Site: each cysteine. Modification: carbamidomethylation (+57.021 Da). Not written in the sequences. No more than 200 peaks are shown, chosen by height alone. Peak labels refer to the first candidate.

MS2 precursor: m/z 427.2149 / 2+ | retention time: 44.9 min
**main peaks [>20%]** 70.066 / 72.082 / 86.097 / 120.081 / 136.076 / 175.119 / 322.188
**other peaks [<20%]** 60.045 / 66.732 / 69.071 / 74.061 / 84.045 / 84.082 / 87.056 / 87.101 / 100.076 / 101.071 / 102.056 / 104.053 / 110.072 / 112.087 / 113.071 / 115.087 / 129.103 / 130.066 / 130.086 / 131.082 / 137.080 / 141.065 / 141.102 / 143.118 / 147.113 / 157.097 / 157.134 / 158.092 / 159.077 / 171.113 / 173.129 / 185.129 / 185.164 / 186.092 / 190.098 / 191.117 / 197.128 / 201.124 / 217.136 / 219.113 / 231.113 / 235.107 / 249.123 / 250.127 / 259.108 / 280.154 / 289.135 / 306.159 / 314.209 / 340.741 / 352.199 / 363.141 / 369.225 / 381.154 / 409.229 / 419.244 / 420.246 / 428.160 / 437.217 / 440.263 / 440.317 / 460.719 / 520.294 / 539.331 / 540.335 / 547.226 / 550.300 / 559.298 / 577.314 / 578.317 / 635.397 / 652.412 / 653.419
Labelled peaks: y1 175.119, y2 306.159, y3 419.244, y4 520.294, y5 577.314, y1-NH3 158.092, y2-NH3 289.135, y5-H2O 559.298, y5-H2O(2+) 280.154, b2-H2O 259.108, a1 102.056, a2 249.123, imm(T) 74.061, imm(E-H2O) 84.045, imm(L/I) 86.097, imm(M) 104.053, imm(R-NH3) 112.087, imm(F) 120.081, imm(L/I) isotope 87.101, a2 isotope 250.127, y3 isotope 420.246, y5 isotope 578.317
Assignment: EFGTLMR (confidence 90%)
Modifications: none
Monoisotopic mass: 852.4164 Da
Backbone bonds with an ion: 5 of 6
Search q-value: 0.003
Protein match: DNA-directed DNA polymerase (Pden_2767, A1B5Q7)
Protein positions: 231-237
Residues the ladder does not order: E1-F2
Another precursor seems to contribute: SLIVAPPR/2 at m/z 426.77, with b2 201.124, b3 314.209, y3 369.225, y4 440.263, y5 539.331, y6 652.412

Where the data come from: Species: Paracoccus denitrificans PD1222. Conditions of this sample: strain: PD1222; material: cells; time: mid-exponential phase; extract: SDS lysate, tryptic peptides (SP3). Proteins were proteolysed with trypsin. The mass spectrometer used for acquisition was Q Exactive.